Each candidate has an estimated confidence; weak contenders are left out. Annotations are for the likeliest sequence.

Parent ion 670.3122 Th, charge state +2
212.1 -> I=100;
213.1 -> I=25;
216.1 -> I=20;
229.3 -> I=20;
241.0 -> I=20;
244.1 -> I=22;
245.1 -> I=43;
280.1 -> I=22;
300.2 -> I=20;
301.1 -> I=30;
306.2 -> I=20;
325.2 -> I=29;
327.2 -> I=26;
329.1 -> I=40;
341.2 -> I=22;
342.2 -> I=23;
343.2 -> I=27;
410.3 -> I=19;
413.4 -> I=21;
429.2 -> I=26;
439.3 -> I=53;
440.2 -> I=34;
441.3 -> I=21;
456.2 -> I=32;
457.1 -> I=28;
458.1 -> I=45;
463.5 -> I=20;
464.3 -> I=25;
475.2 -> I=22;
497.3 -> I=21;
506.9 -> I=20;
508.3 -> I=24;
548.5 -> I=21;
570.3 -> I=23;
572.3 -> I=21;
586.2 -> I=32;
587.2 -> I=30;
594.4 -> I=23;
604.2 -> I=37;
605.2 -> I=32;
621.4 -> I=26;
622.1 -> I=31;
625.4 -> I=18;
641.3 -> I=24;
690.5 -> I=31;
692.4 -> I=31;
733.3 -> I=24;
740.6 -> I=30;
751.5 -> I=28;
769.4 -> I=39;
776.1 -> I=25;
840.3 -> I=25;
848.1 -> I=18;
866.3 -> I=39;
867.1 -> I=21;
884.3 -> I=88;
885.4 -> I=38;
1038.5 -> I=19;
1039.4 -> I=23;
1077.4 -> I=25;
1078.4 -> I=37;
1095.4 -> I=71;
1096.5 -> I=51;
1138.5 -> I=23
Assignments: 245.1 [y2], 456.2 [y4], 1039.4 [y9], 1096.5 [y10], 244.1 [b3], 301.1 [b4], 475.2 [b6], 622.1 [b7], 769.4 [b8], 884.3 [b9], 1095.4 [b11], 341.2 [y3-18], 604.2 [b7-18], 866.3 [b9-18], 1077.4 [b11-18], 1078.4 [b11-17], 216.1 [a3], 867.1 [b9-18 iso1], 885.4 [b9 iso1]
Candidate peptides:
- DGAGSSFFDPNIL (prob. 99%)
Modified residues: none | Monoisotopic mass: 1338.6092 Da | Mass error: +0.5 ppm | Matched intensity: 36% | Cleavages seen: 7 of 12 | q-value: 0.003 | Specificity: one end was not made by the enzyme

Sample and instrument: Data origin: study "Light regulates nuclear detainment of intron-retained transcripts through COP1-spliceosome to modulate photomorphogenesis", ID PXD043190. The sample was obtained from Arabidopsis thaliana. The sample: genotype: DCS5 overexpression (YFP tag); treatment: immunoprecipitation bait DCS5 (YFP tag). Digestion: trypsin. Fragment spectra were generated by HCD and measured on Orbitrap Fusion. Fragment masses are of low resolution, good to about 0.5 m/z.